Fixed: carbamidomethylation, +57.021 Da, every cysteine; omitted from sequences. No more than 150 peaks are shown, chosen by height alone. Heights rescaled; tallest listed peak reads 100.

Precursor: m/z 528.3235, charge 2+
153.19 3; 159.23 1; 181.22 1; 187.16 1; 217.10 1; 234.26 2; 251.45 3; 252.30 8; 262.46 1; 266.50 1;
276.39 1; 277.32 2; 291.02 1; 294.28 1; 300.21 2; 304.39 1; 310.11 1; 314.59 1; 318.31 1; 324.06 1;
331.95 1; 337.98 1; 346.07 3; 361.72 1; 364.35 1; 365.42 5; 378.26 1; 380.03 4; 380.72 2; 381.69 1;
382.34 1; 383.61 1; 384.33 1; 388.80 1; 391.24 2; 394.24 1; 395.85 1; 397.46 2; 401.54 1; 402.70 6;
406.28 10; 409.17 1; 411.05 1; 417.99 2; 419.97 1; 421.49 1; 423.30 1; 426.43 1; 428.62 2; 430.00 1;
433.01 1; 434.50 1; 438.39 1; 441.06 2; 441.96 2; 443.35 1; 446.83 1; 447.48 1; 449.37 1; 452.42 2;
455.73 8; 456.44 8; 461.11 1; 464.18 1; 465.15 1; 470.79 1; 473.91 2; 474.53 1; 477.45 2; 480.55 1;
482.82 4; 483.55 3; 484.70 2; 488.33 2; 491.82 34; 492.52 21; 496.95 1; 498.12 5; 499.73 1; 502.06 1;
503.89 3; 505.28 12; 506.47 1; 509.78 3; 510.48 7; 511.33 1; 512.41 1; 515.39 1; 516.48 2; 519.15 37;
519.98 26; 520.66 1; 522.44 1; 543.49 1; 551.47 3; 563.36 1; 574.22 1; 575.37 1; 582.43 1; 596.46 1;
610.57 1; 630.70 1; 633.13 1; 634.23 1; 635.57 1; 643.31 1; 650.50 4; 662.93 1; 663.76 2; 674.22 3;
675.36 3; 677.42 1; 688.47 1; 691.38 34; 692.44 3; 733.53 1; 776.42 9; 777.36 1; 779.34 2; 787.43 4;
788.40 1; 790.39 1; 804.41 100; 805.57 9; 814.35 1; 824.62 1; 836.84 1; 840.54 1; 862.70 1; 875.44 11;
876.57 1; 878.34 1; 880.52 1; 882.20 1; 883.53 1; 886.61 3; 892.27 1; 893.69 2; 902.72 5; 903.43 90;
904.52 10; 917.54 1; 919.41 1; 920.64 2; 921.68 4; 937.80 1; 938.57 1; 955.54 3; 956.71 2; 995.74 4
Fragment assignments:
* 804.41 = b6
* 903.43 = b7
* 519.15 = parent-H2O^2
* 691.38 = b5
* 505.28 = b4
* 875.44 = y7-H2O or a7
* 904.52 = b7 isotope
* 406.28 = b3
* 776.42 = a6
* 805.57 = b6 isotope
* 252.30 = y2
* 365.42 = y3
* 650.50 = y5
* 787.43 = b6-NH3
* 551.47 = y4
* 886.61 = b7-NH3
* 692.44 = b5 isotope
* 153.19 = y1
* 674.22 = b5-NH3
* 234.26 = y2-H2O
* 893.69 = y7
* 277.32 = b2
* 506.47 = b4 isotope
* 788.40 = b6-NH3 isotope
Top candidate: R(+6.02)NEVWLVK(+6.02)
Posterior probability: 99%
Modifications: a heavy SILAC label on R1 and a heavy SILAC label on K8
Monoisotopic mass: 1054.6326 Da
Mass error: -0.2 ppm
Source protein: Heme-binding protein 1 (Hebp1, Q9R257)
Taxon: Mus musculus
Measured neutral mass: 1054.632 Da
Residues the ladder does not order: none

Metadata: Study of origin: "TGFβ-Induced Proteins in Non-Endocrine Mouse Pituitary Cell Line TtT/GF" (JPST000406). Sampled organism(s): Mus musculus. The sample: strain: TtT/GF; material: cultured cells; silac mix: vehicle (light) and SB431542 TGFβ receptor I inhibitor (heavy); fraction: fraction 22. Peptides were generated by digestion with trypsin. Instrument of acquisition: LTQ Orbitrap. Expect fragment mass errors of up to 0.5 m/z.